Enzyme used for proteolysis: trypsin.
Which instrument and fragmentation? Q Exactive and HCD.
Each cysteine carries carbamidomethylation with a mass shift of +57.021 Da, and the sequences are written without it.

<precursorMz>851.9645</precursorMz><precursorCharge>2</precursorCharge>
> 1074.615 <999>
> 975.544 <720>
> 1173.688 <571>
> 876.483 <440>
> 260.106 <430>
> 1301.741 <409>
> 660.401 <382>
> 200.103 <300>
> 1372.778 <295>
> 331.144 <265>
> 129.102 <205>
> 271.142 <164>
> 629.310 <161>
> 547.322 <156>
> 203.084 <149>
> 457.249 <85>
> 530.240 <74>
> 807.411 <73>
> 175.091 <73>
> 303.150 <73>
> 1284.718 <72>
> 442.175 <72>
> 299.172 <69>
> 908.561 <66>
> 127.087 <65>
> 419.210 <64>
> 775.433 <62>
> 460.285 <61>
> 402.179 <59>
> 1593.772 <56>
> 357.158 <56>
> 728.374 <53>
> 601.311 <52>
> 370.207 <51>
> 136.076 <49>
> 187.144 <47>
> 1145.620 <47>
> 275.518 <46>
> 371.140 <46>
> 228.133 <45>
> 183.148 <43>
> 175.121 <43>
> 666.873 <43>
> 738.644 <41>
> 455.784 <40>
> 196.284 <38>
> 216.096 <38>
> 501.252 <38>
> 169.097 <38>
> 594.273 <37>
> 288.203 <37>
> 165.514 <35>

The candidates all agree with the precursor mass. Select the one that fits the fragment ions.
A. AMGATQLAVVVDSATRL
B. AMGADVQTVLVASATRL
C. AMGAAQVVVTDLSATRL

C
Count the b and y ions that match: 7 for A, 7 for B and 18 for C.

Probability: 99%
Assignments:
  1074.615 y10
  975.544 y9
  1173.688 y11
  876.483 y8
  260.106 b3
  1301.741 y12
  660.401 y6
  200.103 AQ internal
  1372.778 y13
  331.144 b4
  271.142 AAQ internal
  629.310 b7
  547.322 y5
  203.084 b2
  530.240 b6
  175.091 a2
  303.150 a4
  1284.718 y12-NH3
  299.172 AQV internal
  775.433 y7
  460.285 y4
  402.179 b5
  728.374 b8
  601.311 a7
  370.207 AAQV internal
  228.133 QV internal
  288.203 y2